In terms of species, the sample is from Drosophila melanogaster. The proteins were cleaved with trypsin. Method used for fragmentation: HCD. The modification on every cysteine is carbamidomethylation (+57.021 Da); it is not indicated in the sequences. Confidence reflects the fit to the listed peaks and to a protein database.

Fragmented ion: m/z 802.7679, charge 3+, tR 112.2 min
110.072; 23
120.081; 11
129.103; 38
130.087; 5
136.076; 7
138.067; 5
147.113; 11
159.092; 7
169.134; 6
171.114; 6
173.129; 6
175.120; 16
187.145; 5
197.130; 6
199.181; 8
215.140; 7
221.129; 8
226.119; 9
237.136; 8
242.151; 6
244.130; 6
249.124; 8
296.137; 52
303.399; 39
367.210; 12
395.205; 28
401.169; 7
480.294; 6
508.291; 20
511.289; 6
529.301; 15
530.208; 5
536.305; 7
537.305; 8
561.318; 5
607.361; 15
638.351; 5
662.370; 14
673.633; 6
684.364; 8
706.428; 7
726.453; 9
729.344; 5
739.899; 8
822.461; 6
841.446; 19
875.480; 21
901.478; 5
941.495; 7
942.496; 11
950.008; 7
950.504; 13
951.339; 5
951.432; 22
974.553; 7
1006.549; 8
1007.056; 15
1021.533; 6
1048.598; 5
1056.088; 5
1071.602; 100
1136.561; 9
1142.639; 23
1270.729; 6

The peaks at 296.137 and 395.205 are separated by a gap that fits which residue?
For a gap of 99.068, the match is valine (V), with residue mass 99.068.

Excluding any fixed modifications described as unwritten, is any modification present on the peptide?
No, none to report.

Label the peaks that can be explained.
110.072: immonium H; 169.134: internal PV-28; 175.120: y1; 197.130: internal PV; 237.136: internal HV; 244.130: internal DK; 296.137: b3; 367.210: a4; 395.205: b4; 480.294: a5; 508.291: b5; 511.289: internal PVNVT; 536.305: y9^2; 561.318: y4; 607.361: b6; 662.370: y5; 706.428: b7; 875.480: y7; 941.495: y17-17^2; 950.008: y17^2; 950.504: b9; 974.553: y8; 1006.549: y18^2; 1007.056: y18^2 iso1; 1021.533: b10; 1056.088: y19^2; 1071.602: y9; 1136.561: b11; 1142.639: y10; 1270.729: y11

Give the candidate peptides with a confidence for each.
TGHVLVVDEADKAPVNVTCILR
Estimated confidence: 99%

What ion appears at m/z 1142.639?
At m/z 1142.639: y10, corresponding to the last 10 residues (APVNVTCILR), charge 1+.